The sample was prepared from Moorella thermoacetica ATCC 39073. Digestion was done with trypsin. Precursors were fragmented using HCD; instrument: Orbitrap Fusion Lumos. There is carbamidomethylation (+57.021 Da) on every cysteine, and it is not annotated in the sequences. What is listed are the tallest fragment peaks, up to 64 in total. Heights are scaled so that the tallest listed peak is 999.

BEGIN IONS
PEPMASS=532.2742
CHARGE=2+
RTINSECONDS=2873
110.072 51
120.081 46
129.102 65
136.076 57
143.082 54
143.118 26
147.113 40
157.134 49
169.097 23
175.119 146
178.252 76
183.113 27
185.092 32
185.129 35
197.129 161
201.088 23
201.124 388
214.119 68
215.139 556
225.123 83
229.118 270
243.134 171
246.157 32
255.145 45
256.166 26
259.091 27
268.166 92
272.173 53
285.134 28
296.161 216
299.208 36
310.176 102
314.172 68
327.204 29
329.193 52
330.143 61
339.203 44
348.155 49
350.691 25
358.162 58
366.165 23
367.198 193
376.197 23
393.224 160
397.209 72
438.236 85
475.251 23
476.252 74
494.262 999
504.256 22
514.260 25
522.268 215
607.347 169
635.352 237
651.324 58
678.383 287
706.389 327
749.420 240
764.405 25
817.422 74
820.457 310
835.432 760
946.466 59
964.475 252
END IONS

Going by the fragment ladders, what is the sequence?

The precursor's neutral mass is 1062.534 Da, given m/z 532.2742 and charge 2+.

y ions: C-terminus first, starting mass water plus a proton (19.018):
y1 175.119: +156.101 = R
y2 246.157: +71.038 = A
y3 393.224: +147.067 = F
y4 522.268: +129.044 = E
y5 635.352: +113.084 = L/I
y6 706.389: +71.037 = A
y7 835.432: +129.043 = E
y8 964.475: +129.043 = E
Whole peptide (MH+) minus the last y ion: 99.07 = V

With a proton (1.007) as the starting point, the b ladder from the N-terminus reads:
b2 229.118: +228.111 = possibly D + L/I, or E + V, or M + P (order not shown)
b3 358.162: +129.044 = E

The matched peptide is VEEALEFAR, calculated mass 1062.535 Da. Note that the steps do not separate L from I.

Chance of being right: 99%
Assigned peaks: 120.08 -> imm F; 175.12 -> y1; 201.12 -> a2; 229.12 -> b2; 246.16 -> y2; 330.14 -> int(EFA-H2O); 348.16 -> int(EFA); 358.16 -> b3; 376.20 -> y3-NH3; 393.22 -> y3; 504.26 -> y4-H2O; 522.27 -> y4; 635.35 -> y5; 706.39 -> y6; 817.42 -> y7-H2O; 835.43 -> y7; 946.47 -> y8-H2O; 964.48 -> y8
Probably mixed in: ELAAAIPSYK [z=2] - 147.11 -> y1; 243.13 -> b2; 310.18 -> y2; 314.17 -> b3; 397.21 -> y3; 494.26 -> y4; 607.35 -> y5; 678.38 -> y6; 749.42 -> y7; 820.46 -> y8